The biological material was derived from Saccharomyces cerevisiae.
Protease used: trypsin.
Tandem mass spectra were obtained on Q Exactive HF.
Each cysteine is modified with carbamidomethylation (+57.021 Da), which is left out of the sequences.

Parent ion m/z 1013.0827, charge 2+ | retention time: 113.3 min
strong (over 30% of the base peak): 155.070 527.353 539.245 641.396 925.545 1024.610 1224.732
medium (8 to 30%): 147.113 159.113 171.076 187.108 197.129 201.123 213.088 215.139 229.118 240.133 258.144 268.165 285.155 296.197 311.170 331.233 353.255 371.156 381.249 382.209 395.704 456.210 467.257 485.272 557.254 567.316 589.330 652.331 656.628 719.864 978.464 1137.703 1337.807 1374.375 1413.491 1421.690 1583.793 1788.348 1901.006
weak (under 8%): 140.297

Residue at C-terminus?
Lysine (K)

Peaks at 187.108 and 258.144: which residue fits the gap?
A residue mass of 71.037, that of alanine (A), matches the observed gap of 71.036.

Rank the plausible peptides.
SVASETLISIVNAVNPVAIK (very strong)

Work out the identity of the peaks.
147.113 [y1+], 159.113 [a2+], 187.108 [b2+], 197.129 [int. PV], 201.123 [int. IS], 215.139 [int. TL], 240.133 [b3-H2O+], 258.144 [b3+], 268.165 [int. PVA], 285.155 [int. VNA], 311.170 [int. VNP], 331.233 [y3+], 381.249 [int. PVAI], 382.209 [int. AVNP], 456.210 [b5-H2O+], 527.353 [y5+], 557.254 [b6-H2O+], 641.396 [y6+], 925.545 [y9+], 1024.610 [y10+], 1137.703 [y11+], 1224.732 [y12+], 1337.807 [y13+]

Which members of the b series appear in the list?
b2 and b3.

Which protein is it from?
Elongation factor 3A (YEF3, P16521), residues 108 to 127.